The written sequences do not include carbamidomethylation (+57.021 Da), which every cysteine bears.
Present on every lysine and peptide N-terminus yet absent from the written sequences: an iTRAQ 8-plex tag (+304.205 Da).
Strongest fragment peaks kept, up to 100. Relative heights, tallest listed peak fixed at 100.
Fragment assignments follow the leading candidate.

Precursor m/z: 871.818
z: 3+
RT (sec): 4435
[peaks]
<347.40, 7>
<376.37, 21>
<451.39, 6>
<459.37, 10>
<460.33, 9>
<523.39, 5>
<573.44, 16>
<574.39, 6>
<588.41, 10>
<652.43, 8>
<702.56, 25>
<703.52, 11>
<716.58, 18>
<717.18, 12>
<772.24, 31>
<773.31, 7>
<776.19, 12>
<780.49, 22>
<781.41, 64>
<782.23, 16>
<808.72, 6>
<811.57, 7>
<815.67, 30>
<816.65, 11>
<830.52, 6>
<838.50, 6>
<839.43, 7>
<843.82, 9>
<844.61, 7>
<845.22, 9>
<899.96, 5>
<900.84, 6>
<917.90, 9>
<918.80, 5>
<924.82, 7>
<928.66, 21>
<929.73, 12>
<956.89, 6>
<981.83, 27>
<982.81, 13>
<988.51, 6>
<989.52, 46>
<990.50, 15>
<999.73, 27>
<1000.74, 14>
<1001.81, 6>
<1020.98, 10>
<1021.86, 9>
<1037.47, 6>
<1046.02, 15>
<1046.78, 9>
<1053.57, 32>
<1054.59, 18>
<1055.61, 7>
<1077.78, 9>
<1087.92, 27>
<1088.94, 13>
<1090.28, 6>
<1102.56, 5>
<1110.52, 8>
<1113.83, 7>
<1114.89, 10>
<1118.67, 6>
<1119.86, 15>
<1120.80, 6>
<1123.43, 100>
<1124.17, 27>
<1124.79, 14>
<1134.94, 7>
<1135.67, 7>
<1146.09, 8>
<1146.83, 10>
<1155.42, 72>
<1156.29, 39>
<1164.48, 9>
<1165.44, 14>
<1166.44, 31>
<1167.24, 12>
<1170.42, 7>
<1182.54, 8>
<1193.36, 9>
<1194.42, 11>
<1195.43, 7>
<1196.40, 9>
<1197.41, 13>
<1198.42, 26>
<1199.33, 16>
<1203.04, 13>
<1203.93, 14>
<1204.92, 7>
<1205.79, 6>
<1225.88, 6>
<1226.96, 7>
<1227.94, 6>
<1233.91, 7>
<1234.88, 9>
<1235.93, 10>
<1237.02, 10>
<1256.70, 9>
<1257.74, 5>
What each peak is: {"y3 +ATR": 347.40, "y5 +IL": 573.44, "y6 +E": 702.56, "y7 +I": 815.67, "y8 +L": 928.66, "y9 +A": 999.73, "y10 2+ +K": 716.58, "y11 2+ +E": 781.41, "y12 2+ +D": 838.50, "y14 2+ +GT": 917.90, "y16 2+ +GA": 981.83, "y18 2+ +M(+15.99)E": 1119.86, "b1 +A": 376.37, "b2 +M(+15.99)": 523.39, "b3 +E": 652.43, "b5 +GA": 780.49, "b8 +GTD": 1053.57, "b9 +E": 1182.54, "b11 2+ +KA": 843.82, "b15 2+": 1077.78, "y11-H2O 2+": 772.24, "y5 isotope": 574.39, "y6 isotope": 703.52, "y7 isotope": 816.65, "y8 isotope": 929.73, "y9 isotope": 1000.74, "b8 isotope": 1054.59}
Leading candidate: AM(+15.99)EGAGTDEKALIEILATR - 99%
Formula: C98[13C]14H193N29[15N]2O37S
Monoisotopic mass: 2612.4305 Da
Share of listed intensity explained: 34%
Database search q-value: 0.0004
Measured neutral mass: 2612.432 Da
Order not fixed by the main ion series: G4-A5, G6-T7, A17-R19

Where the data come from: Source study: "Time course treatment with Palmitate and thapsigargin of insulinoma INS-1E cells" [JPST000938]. Sample: Rattus rattus. Sample details: material: INS-1E insulinoma cells; strain: INS-1E. Proteolysis was carried out with trypsin. The spectra come from LTQ Orbitrap Velos, and fragmentation was by CID. The fragment scans are low resolution (about ±0.5 m/z).